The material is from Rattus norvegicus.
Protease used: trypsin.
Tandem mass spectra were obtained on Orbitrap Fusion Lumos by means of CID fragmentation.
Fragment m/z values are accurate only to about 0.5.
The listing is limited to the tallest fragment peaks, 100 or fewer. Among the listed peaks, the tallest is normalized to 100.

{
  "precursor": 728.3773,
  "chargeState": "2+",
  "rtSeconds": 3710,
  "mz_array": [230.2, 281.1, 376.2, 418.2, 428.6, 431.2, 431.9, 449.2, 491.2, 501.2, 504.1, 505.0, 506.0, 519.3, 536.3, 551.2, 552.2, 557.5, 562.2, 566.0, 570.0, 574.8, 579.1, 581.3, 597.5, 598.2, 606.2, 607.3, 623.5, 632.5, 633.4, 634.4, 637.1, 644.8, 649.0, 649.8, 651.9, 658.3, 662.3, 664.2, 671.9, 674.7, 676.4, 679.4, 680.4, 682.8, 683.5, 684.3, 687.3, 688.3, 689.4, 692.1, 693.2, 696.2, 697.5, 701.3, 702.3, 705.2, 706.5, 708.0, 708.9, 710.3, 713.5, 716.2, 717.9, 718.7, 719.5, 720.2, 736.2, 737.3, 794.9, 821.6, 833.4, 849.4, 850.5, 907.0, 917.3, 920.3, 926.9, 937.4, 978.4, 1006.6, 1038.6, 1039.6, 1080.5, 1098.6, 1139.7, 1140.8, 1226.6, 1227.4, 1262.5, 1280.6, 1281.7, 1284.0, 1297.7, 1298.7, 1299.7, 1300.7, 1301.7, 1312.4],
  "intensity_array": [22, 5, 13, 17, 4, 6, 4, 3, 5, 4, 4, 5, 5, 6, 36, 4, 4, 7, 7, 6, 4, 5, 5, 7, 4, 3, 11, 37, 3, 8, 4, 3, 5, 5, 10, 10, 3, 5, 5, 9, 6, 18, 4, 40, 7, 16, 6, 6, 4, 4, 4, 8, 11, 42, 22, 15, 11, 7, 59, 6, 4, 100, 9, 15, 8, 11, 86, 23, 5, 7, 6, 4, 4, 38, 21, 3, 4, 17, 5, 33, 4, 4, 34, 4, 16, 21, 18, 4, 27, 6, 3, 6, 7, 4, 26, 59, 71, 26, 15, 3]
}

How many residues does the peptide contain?
Peptide length = 9 residues.

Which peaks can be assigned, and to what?
376.2 y1 | 418.2 b2 | 491.2 a3 | 501.2 b3-H2O | 536.3 y2 | 606.2 b4 | 607.3 y3 | 719.5 precursor-H2O++ | 736.2 y4 | 833.4 y5-NH3 | 849.4 b6 | 920.3 b7 or y6-NH3 | 937.4 y6 | 1038.6 y7 | 1039.6 y7 iso1 | 1080.5 b8 | 1139.7 y8 | 1140.8 y8 iso1

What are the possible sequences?
(+229.16)-STTSNEAC(+57.02)K(+229.16)
Certainty: 99%

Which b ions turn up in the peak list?
b2, b4, b6 and b8.

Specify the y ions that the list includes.
y1, y2, y3, y4, y6, y7 and y8.

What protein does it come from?
Tetratricopeptide repeat protein 38 (Ttc38, D4ACL2), residues 64 to 72; number of other genes with the same peptide: 1.

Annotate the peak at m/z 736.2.
What appears at m/z 736.2 is y4, namely the last 4 residues (EACK), charge 1+.